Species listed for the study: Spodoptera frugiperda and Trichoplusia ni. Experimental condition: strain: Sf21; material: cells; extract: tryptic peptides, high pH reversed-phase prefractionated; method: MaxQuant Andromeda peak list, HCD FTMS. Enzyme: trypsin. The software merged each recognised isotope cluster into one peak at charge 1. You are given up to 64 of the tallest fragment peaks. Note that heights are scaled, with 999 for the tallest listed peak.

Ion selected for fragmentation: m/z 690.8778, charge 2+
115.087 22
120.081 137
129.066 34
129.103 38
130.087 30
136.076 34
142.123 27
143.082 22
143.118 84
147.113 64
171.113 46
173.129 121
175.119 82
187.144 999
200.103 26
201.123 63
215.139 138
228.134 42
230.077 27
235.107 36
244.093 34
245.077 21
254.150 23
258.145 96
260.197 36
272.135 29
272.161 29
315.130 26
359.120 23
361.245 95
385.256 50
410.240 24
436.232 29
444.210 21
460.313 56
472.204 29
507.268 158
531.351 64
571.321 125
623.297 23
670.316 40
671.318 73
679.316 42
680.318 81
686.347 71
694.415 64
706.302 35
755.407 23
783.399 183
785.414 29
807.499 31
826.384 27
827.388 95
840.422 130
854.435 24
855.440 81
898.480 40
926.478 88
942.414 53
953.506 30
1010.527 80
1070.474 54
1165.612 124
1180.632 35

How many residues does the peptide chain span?
14 residues long.

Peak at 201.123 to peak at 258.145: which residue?
Subtraction gives 57.022, which matches the residue mass of glycine (G) (57.021).

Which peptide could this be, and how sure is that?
{"SIGLGLGPN(deam)GEPLR": "99%"}

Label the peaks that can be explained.
173.129 -> a2 | 175.119 -> y1 | 201.123 -> b2 | 228.134 -> internal GLG | 258.145 -> b3 | 385.256 -> y3 | 410.240 -> b5-H2O | 571.321 -> y5 | 686.347 -> y6 | 783.399 -> y7 | 840.422 -> y8 | 953.506 -> y9 | 1010.527 -> y10 | 1180.632 -> y12

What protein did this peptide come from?
Myelin expression factor 2 isoform X1 (LOC118273990, A0A9R0DBK3, Spodoptera frugiperda), residues 275 to 288.

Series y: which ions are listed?
y1, y3, y5, y6, y7, y8, y9, y10 and y12.

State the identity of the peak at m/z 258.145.
The ion b3 accounts for m/z 258.145: the first 3 residues (SIG), charge 1+.

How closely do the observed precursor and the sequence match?
+0.1 ppm, based on a calculated m/z of 690.8777.